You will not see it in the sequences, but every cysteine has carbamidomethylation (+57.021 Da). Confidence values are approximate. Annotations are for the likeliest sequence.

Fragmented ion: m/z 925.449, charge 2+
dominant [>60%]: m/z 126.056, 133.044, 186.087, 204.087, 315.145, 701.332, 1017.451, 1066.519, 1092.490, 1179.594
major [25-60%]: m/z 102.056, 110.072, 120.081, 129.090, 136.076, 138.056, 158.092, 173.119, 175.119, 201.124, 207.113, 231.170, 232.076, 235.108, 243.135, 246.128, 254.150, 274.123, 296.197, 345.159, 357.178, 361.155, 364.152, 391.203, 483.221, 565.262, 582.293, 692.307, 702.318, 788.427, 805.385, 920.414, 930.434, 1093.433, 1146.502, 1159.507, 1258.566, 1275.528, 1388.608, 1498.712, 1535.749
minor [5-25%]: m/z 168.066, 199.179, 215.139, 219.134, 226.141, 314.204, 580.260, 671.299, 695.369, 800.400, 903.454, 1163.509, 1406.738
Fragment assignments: 788.427 [y(6)] | 903.454 [y(7)] | 1066.519 [y(8)] | 1179.594 [y(9)] | 1406.738 [y(11)] | 1535.749 [y(12)] | 186.087 [b(2)] | 671.299 [b(6)] | 158.092 [a(2)] | 357.178 [internal ENL] | 102.056 [Imm-E] | 110.072 [Imm-H] | 136.076 [Imm-Y]
Best match: NAEENLIYDYHLIDK
Match probability: 99%
Share of listed intensity explained: 22%; Cleavages seen: 7 of 14; Protein match: Transcobalamin-1 (TCN1, P20061); Location: 107-121; Species: Homo sapiens

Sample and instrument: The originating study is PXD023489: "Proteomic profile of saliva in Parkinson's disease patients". Species: Homo sapiens. Recorded for this sample: material: saliva. Peptides were produced with trypsin as the protease. MS used: Q Exactive.